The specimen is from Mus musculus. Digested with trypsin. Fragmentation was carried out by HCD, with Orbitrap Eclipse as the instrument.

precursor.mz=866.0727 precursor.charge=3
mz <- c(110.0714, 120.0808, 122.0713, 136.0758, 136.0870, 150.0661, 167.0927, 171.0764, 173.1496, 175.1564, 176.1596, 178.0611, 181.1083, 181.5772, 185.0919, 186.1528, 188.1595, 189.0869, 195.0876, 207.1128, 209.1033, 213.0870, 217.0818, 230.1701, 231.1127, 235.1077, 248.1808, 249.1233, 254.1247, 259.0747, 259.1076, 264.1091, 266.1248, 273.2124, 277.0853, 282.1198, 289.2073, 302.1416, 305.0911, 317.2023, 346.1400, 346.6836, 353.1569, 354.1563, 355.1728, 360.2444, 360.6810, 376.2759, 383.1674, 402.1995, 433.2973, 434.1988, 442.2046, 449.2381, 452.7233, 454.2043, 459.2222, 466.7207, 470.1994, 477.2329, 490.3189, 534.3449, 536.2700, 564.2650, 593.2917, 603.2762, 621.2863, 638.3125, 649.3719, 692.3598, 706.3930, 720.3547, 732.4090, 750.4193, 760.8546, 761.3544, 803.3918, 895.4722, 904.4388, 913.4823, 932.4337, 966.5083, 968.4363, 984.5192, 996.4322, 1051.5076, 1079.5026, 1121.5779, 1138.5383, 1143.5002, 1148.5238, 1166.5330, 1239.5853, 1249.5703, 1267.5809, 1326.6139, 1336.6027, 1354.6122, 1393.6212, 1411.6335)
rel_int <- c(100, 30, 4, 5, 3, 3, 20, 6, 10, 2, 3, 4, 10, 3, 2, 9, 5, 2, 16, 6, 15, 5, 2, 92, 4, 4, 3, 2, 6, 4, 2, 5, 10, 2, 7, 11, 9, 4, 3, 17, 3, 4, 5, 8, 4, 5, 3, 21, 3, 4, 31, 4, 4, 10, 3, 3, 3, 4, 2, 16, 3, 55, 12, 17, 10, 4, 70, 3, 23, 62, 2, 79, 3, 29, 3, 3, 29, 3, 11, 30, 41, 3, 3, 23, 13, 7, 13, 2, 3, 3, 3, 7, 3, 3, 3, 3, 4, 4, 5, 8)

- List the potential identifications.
  [+229.1629]-SC[+57.0215]SGVM[+15.9949]EFSTSGHAYTDTGK[+229.1629] - 99%

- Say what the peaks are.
    110.0714 imm H
  120.0808 imm F
  136.0758 imm Y
  167.0927 internal-GH-CO
  171.0764 internal-ST-H2O
  181.1083 internal-HA-CO
  189.0869 internal-ST
  195.0876 internal-GH
  207.1128 internal-FS-CO
  209.1033 internal-HA
  217.0818 internal-TD
  230.1701 tag ion
  235.1077 internal-FS
  259.0747 internal-M[+15.9949]E-H2O
  264.1091 internal-SGH-H2O
  266.1248 internal-GHA
  277.0853 internal-M[+15.9949]E
  282.1198 internal-SGH
  289.2073 a1
  305.0911 internal-C[+57.0215]SG
  317.2023 b1
  353.1569 internal-SGHA
  376.2759 y1
  383.1674 internal-TSGH
  433.2973 y2
  449.2381 a2
  459.2222 b2-H2O
  477.2329 b2
  534.3449 y3
  536.2700 a3
  564.2650 b3
  593.2917 a4
  603.2762 b4-H2O
  621.2863 b4
  649.3719 y4
  692.3598 a5
  720.3547 b5
  732.4090 y5-H2O
  750.4193 y5
  803.3918 b6-CH4SO
  895.4722 y6-H2O
  913.4823 y6
  932.4337 b7-CH4SO
  966.5083 y7-H2O
  968.4363 a7
  984.5192 y7
  996.4322 b7
  1079.5026 b8-CH4SO
  1121.5779 y8
  1143.5002 b8
  1166.5330 b9-CH4SO
  1267.5809 b10-CH4SO
  1354.6122 b11-CH4SO
  1411.6335 b12-CH4SO

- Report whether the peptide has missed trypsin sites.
  None.

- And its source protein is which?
  Non-selective voltage-gated ion channel VDAC3 (Vdac3, Q5EBQ0), residues 35 to 54.